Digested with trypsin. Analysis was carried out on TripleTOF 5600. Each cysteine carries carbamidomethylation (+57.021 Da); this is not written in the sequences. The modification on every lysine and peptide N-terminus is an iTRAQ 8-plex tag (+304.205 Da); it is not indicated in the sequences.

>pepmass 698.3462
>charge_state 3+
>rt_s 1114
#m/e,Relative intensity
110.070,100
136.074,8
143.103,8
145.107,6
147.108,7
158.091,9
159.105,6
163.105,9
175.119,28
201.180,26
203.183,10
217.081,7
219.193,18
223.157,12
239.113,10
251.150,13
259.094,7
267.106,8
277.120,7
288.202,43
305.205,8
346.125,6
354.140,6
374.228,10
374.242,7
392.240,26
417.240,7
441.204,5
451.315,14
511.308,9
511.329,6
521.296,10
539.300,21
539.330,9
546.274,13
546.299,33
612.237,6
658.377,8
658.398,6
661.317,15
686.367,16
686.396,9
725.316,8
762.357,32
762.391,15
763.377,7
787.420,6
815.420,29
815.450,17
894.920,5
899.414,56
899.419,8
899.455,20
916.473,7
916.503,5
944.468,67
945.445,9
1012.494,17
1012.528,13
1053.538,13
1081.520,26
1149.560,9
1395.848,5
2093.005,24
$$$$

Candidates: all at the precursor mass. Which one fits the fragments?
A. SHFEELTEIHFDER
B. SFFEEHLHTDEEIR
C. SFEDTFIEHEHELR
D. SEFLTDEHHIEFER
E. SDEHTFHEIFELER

B fits best. The matched b and y ions number 3 for A, 13 for B, 4 for C, 3 for D and 4 for E.

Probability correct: 99%
What each peak is: 110.07 = Imm-H | 944.47 = b5 | 288.20 = y2 | 546.30 = y4 | 762.36 = y6 | 815.42 = b4 | 175.12 = y1 | 392.24 = b1 | 1081.52 = b6 | 2093.01 = parent | 1012.49 = y8 | 661.32 = y5 | 251.15 = int HL | 223.16 = int HL-28 | 239.11 = int HT | 521.30 = b2-18 | 158.09 = y1-17 | 1149.56 = y9 | 267.11 = int EH | 658.38 = a3 | 899.42 = y7 | 916.47 = a5 | 417.24 = y3 | 277.12 = int FE | 217.08 = int TD | 346.13 = int TDE | 354.14 = int HTD | 441.20 = y7-18^2